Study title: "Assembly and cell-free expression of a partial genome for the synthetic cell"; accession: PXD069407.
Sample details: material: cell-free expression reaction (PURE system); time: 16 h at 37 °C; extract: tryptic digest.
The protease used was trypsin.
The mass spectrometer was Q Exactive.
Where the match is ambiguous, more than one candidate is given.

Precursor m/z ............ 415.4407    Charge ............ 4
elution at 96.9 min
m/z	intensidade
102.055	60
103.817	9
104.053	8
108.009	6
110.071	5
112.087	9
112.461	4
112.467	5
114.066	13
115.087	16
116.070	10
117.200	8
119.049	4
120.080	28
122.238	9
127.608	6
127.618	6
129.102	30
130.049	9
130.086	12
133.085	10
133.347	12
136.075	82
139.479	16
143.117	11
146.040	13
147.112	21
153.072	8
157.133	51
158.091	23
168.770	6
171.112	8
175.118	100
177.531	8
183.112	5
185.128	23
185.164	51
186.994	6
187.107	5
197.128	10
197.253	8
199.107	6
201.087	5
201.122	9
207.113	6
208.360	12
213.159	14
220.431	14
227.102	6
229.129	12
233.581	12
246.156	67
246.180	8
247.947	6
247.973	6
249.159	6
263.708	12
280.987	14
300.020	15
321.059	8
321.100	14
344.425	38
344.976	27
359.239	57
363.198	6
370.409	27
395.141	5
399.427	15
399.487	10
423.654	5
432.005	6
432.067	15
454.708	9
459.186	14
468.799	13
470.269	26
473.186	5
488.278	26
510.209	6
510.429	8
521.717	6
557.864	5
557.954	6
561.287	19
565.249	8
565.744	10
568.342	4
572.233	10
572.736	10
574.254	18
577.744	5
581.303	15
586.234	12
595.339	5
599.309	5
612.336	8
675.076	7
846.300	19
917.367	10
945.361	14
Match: VLYEMDGVPEELAR, carrying a calcium ion in place of two protons (+37.947 Da) at an undetermined site
Chance of being right: 0.90
Also possible: none
Protein: Large ribosomal subunit protein uL16 (rplP, P0ADY9) | Protein positions: 101-114 | Measured neutral mass: 1657.734 Da
Ions assigned:
immonium E 102.055
immonium M 104.053
immonium R-NH3 112.087
immonium Y 136.075
y1-NH3 158.091
y1 175.118
a2 185.164
b2 213.159
y2-NH3 229.129
y2 246.156
y3 359.239
y4-H2O 470.269
y4 488.278
y10^2 577.744
y5-H2O 599.309
b7 846.300
a8 917.367
b8 945.361